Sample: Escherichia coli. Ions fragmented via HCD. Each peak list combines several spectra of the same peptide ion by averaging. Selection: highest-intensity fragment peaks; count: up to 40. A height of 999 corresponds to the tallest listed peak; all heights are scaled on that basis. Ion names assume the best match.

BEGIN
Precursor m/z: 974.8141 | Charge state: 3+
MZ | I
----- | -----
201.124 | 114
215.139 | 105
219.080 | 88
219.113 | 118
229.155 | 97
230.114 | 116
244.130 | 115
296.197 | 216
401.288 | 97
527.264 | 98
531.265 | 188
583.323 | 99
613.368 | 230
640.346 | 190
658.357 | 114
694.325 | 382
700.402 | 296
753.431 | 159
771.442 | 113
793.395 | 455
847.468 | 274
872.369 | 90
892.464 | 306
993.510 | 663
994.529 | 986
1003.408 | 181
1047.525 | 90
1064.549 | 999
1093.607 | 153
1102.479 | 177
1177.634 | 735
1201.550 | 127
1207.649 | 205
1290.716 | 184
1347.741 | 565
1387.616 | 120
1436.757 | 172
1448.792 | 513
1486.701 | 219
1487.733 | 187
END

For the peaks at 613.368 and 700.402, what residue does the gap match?
Between the peaks lies a gap of 87.034, matching serine (S), for which the residue mass is 87.032.

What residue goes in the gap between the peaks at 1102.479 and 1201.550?
A difference of 99.071 is observed; it matches valine (V), residue mass 99.068.

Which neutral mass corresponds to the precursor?
Take the m/z, subtract 1.00728, multiply what remains by 3, and you get 2921.420 Da.

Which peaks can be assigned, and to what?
{"401.288": "y3 +LIR", "613.368": "y5 +PD", "700.402": "y6 +S", "847.468": "y7 +F", "994.529": "y8 +F", "1093.607": "y9 +V", "1207.649": "y10 +N", "1436.757": "y12 +TQ", "872.369": "b8", "1003.408": "b9 +M", "1102.479": "b10 +V", "1201.550": "b11 +V", "1387.616": "b13 +DA"}

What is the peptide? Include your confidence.
1. MHGLGNDFMVVDAVTQNVFFSPDLIR [99%]

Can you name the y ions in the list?
y3, y5, y6, y7, y8, y9, y10 and y12.